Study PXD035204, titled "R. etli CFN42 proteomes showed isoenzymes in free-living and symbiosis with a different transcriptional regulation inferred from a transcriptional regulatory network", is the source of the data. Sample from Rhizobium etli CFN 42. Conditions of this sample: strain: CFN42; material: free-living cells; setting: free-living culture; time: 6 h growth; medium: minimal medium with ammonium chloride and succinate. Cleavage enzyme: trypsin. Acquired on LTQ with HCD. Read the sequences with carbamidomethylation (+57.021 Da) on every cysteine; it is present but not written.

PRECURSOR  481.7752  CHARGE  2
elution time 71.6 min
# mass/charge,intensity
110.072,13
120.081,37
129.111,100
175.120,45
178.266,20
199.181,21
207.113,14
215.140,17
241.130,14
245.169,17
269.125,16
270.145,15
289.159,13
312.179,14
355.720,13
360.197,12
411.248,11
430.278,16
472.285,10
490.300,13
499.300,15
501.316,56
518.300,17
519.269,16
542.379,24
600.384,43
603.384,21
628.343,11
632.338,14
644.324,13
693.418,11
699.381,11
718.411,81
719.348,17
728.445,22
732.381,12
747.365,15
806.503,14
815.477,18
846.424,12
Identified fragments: y1 (175.12) | y4 (430.28) | y5 (501.32) | y6 (600.38) | y7 (728.45) | y8 (815.48) | b7-H2O (699.38) | a2 (207.11) | immonium F (120.08)
Candidate sequences:
1. FSQVAALAR (prob. 99%)
Mods: none
Error: +1.4 ppm
Explained intensity: 30%
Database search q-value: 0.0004
Observed mass: 961.536 Da